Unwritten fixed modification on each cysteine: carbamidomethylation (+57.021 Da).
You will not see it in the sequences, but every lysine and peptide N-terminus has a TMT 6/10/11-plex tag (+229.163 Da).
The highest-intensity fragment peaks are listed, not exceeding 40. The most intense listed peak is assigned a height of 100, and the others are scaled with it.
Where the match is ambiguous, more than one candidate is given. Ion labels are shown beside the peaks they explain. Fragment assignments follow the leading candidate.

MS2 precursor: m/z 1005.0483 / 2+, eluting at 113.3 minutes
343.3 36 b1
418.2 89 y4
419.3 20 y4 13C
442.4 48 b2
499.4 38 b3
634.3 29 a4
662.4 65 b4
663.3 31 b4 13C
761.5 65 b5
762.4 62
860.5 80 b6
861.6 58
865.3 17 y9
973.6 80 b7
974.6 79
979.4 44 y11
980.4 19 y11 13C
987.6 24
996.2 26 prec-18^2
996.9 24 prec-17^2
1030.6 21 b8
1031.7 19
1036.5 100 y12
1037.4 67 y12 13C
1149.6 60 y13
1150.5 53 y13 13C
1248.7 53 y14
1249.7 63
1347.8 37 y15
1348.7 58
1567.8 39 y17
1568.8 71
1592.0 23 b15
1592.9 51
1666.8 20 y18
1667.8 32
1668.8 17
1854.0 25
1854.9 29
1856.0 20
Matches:
1. LVGYVVLGGGSSSADAATR (0.99)
Bonds covered: 10 of 18
Source protein: Linear gramicidin synthase subunit C (PAPYR_2616, A0ABQ8UQN4)
Species: Paratrimastix pyriformis
Order not fixed by the main ion series: S11-D15, A16-R19

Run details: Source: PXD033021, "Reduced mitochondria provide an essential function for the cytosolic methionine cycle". Source species: Paratrimastix pyriformis. Conditions of this sample: material: cells; tmt channels: differential centrifugation subcellular fractions (LOPIT). Enzyme used for proteolysis: trypsin. Fragmentation by CID; spectra measured on Orbitrap Fusion. Fragment m/z values are accurate only to about 0.5.